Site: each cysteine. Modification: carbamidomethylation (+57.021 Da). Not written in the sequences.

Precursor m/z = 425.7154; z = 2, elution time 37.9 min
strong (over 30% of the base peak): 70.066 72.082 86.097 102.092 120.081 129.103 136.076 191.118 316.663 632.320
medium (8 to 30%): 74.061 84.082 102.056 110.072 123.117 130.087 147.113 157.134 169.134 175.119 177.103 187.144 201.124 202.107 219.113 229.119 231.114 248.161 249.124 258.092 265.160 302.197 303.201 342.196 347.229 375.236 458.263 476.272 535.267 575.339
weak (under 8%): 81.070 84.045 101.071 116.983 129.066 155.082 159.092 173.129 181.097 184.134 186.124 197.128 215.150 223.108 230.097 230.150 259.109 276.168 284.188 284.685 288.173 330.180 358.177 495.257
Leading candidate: AFPCVTR [highly likely]
Formula: C37H59N11O10S
Monoisotopic mass: 849.4167 Da
Precursor mass error: -0.5 ppm
Explained intensity: 46%
Backbone bonds with an ion: 5 of 6
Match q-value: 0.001
Protein's organism: Ectocarpus siliculosus
Marked peaks:
F immonium: 120.081
y5²⁺: 316.663
V immonium: 72.082
a2: 191.118
P immonium: 70.066
y5: 632.320
y4: 535.267
y1: 175.119
y3: 375.236
b2: 219.113
internal VT: 201.124
T immonium: 74.061
internal PC: 258.092
internal PC-CO: 230.097
internal VT-CO: 173.129
y2: 276.168
a3: 288.173

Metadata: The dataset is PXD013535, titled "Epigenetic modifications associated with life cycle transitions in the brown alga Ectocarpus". The sample analysed here came from Ectocarpus siliculosus. Conditions of this sample: strain: Ec32; material: histones from isolated nuclei; extract: acid-extracted histones, SDS-PAGE gel band, protease digest. The sample was digested using trypsin. Measured on Q Exactive HF-X (HCD).